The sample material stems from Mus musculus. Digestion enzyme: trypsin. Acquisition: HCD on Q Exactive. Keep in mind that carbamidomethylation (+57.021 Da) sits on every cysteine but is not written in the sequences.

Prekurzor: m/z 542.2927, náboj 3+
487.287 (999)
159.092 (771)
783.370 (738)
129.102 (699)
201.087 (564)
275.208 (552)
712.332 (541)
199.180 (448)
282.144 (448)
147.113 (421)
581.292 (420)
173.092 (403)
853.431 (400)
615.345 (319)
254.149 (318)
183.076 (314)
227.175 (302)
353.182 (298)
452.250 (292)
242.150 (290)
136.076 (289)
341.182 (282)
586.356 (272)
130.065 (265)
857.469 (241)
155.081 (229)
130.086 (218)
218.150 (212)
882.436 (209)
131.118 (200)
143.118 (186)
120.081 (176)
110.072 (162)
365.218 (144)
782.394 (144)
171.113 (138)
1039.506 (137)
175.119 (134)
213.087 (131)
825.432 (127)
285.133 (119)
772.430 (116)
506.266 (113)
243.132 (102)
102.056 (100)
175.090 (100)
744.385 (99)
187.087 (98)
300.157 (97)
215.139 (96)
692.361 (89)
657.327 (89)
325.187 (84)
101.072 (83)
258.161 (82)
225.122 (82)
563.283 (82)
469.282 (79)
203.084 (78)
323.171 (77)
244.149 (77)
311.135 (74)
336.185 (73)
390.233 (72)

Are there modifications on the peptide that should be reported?
Nope.

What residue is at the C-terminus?
K, lysine.

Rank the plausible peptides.
LQFHAGQAWVPDKK (confident)

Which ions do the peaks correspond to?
{"imm. Q": 101.072, "imm. H": 110.072, "imm. F": 120.081, "y1-H2O": 129.102, "y1-NH3": 130.086, "y1": 147.113, "imm. W": 159.092, "b2-NH3": 225.122, "b2": 242.150, "y4++": 244.149, "y2": 275.208, "internal PDK": 341.182, "y3": 390.233, "y4-H2O": 469.282, "y4": 487.287, "y9-NH3++": 506.266, "y5": 586.356, "y12++": 692.361, "y6": 772.430, "b7": 782.394, "a8": 825.432, "b8": 853.431, "b9": 1039.506}
Further peaks fit a co-eluting peptide: EAVAMESFAK (2+, m/z 541.76): b2 201.087, y2 218.150, b3 300.157, y3 365.218, y4 452.250, y5 581.292, y6 712.332, y7 783.370, y8 882.436